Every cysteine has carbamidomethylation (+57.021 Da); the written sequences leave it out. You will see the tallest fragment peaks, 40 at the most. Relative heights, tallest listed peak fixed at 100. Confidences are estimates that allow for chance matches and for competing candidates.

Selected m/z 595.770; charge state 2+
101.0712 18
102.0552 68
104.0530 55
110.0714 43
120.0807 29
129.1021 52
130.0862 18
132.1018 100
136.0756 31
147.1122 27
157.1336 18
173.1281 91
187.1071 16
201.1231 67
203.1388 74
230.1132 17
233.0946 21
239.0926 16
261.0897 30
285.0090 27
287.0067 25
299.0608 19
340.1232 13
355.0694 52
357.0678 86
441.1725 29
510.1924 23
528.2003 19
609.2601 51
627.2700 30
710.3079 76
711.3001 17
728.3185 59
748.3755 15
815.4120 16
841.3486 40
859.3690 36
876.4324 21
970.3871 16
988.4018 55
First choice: DSHTSVTMEAL, probability 0.99
Modified residues: none; Explained intensity: 64%; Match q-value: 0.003; From protein: Active breakpoint cluster region-related protein (ABR, Q12979); Species: Homo sapiens; Neutral mass: 1189.525 Da; Residues the ladder does not order: D1-H3, M8-E9
Labelled peaks: y1+ 132.1018 | y2+ 203.1388 | b3+ 340.1232 | b4+ 441.1725 | b5+ 528.2003 | b6+ 627.2700 | b7+ 728.3185 | b9+ 988.4018 | b5-H2O+ 510.1924 | b6-H2O+ 609.2601 | b7-H2O+ 710.3079 | b8-H2O+ 841.3486 | b9-H2O+ 970.3871 | VT-CO internal 173.1281 | SV internal 187.1071 | VT internal 201.1231 | TM internal 233.0946 | ME internal 261.0897 | imm(E) 102.0552 | imm(M) 104.0530 | imm(H) 110.0714

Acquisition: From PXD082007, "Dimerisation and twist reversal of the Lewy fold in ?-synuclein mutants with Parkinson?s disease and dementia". The origin of the sample is Homo sapiens. Experimental condition: material: brain; extract: sarkosyl-insoluble fraction; method: label-free LC-MS/MS, Q Exactive Plus. Cleaved with trypsin. The technique used to fragment the peptides was HCD.